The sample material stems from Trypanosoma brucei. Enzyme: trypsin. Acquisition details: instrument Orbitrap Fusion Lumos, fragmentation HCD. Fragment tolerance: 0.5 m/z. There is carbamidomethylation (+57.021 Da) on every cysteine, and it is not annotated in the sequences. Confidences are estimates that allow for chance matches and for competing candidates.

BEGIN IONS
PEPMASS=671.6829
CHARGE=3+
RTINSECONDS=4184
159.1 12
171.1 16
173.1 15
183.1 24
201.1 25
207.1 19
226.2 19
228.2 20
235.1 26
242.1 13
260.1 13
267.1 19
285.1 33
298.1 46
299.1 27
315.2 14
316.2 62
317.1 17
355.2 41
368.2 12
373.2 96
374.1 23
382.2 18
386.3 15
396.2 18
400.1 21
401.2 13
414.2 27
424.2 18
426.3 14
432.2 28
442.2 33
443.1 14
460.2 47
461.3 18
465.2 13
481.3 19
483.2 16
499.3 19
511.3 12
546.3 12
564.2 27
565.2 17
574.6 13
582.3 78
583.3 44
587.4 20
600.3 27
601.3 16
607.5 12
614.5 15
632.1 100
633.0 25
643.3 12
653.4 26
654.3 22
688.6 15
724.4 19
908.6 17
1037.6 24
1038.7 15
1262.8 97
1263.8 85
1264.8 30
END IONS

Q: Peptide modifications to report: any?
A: Yes, this peptide carries oxidation on M1.

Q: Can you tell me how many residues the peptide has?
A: 18 residues.

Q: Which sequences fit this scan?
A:
1) M[Oxidation]SSGSATIPQEALHWLLR - 0.99

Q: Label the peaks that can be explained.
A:
159.1	W immonium
207.1	a2
235.1	b2
587.4	y4
632.1	y10 2+
688.6	y11 2+
724.4	y5
908.6	y7
1037.6	y8
1038.7	y8 isotope
1262.8	y10
1263.8	y10 isotope

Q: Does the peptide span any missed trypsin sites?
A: Zero.

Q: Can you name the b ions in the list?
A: b2.

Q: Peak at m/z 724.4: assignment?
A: The peak at m/z 724.4 is y5: the last 5 residues (HWLLR), charge 1+.

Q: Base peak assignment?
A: You are looking at y10 2+ at m/z 632.1, which corresponds to the last 10 residues (PQEALHWLLR), charge 2+.